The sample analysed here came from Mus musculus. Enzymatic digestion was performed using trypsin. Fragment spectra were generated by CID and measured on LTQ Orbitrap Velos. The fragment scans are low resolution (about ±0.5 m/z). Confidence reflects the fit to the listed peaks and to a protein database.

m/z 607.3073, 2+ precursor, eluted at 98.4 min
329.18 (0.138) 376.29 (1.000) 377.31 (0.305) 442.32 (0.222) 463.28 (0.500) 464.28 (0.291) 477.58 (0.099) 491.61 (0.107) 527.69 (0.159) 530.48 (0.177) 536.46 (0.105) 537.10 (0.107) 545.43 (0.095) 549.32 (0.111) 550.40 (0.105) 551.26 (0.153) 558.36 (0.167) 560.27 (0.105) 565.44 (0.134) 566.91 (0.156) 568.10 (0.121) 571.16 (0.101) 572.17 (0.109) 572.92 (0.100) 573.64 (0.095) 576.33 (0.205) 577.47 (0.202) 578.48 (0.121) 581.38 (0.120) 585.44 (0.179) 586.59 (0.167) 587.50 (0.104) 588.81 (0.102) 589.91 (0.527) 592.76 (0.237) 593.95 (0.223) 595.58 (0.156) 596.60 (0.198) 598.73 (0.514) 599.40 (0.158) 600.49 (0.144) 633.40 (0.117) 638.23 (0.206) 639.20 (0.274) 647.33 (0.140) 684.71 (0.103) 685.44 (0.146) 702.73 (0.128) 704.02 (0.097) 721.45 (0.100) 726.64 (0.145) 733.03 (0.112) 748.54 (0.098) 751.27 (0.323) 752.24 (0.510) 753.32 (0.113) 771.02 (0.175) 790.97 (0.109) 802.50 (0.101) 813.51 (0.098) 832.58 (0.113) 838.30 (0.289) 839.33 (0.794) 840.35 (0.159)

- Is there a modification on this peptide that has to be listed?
  Reportable modification: yes; acetylation on the N-terminus and a TMT 6/10/11-plex tag on K8.

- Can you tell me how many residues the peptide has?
  Its length is 8 residues.

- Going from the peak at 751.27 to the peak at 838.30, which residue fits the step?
  Spacing 87.03 -> serine (S), residue mass 87.03.

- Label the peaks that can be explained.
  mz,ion
376.29,y1
463.28,y2
576.33,y3
647.33,y4
638.23,b5
751.27,b6
838.30,b7
558.36,y3-H2O
598.73,parent-H2O^2
377.31,y1+i

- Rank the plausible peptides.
  [Acetyl]-MMMMALSK[TMT6plex], 95%

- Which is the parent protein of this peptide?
  SWI/SNF-related matrix-associated actin-dependent regulator of chromatin subfamily B member 1 (Smarcb1, Q9Z0H3), residues 1 to 8.

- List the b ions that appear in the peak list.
  b5, b6 and b7.

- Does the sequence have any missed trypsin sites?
  Missed sites: 0.

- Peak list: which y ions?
  y1, y2, y3 and y4.